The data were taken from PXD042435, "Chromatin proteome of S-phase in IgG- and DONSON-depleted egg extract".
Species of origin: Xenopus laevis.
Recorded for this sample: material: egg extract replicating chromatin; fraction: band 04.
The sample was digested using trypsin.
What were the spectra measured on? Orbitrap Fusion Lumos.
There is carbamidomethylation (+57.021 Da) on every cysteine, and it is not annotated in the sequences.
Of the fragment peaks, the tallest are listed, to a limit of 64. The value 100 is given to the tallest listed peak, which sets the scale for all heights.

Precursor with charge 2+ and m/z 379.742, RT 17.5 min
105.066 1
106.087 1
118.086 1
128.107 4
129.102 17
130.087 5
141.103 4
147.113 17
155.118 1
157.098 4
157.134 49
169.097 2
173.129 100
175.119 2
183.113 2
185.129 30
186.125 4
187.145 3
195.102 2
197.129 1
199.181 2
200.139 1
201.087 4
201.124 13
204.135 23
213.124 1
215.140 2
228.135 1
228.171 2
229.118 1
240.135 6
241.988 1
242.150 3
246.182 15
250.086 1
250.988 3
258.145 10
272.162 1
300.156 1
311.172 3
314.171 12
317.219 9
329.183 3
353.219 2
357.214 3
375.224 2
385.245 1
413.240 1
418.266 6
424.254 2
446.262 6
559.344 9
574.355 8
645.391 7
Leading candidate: LAGVTLGK, probability 0.60; IAGISLGK, probability 0.30; LAKEGLK, probability 0.05
The fragments do not clearly separate these candidates.
Precursor neutral mass: 757.469 Da
Labelled peaks (first sequence): a2 157.134, b2 185.129, y2 204.135, y1-H2O 129.102, y1 147.113, y4-NH3 2+ 201.124, internal-GVT 258.145, y3 317.219, y6 574.355, y7 645.391, internal-GVT-H2O 240.135, y4 418.266, y1-NH3 130.087, y2-H2O 186.125, internal-GV 157.098, internal-AGVT 329.183, internal-TL-CO 187.145, b3 242.150, internal-TL 215.140, b5-H2O 424.254, internal-TL-H2O 197.129, internal-AGV 228.135, internal-TLG 272.162